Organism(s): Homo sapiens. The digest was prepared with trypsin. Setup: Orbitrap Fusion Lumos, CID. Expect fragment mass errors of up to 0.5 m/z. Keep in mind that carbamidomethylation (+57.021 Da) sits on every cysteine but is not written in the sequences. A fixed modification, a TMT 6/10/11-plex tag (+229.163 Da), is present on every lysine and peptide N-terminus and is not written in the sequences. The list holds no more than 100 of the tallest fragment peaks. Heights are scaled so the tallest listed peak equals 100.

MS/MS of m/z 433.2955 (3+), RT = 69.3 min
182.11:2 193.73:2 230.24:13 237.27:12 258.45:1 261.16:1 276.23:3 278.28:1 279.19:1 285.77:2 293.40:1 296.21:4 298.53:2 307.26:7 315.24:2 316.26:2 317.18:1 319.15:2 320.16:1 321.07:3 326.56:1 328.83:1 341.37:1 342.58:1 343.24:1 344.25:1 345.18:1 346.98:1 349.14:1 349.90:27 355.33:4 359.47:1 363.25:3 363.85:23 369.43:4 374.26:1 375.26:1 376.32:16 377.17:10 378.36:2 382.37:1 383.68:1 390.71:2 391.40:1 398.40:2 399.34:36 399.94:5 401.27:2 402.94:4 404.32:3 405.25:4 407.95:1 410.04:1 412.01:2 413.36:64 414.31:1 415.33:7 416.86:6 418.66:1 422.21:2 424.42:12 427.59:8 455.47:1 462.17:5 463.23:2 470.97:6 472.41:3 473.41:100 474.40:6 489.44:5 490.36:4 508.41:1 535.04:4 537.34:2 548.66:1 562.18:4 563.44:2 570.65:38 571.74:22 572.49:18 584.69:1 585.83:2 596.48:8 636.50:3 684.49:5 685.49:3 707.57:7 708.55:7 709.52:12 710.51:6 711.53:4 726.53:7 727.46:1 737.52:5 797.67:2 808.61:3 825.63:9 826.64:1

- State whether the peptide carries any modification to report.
  Negative.

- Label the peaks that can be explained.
  473.41: y2 | 413.36: b5²⁺ | 363.85: b4²⁺ | 572.49: y3 | 376.32: y1 | 709.52: b4-NH3 | 237.27: y2²⁺ | 825.63: b5 | 596.48: b3-NH3 | 726.53: b4 | 708.55: b4-H2O | 474.40: y2 M+1 | 710.51: b4-NH3 M+1 | 727.46: b4 M+1 | 826.64: b5 M+1

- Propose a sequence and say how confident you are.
  RLNLVPK
P(correct): 0.99

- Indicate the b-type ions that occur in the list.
  b4 and b5.

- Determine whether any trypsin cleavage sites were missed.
  The count is 1, after R1.

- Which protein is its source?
  Chromatin assembly factor 1 subunit A (CHAF1A, Q13111), residues 41 to 47.

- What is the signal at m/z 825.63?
  Peak at m/z 825.63, assigned b5: the first 5 residues (RLNLV), charge 1+.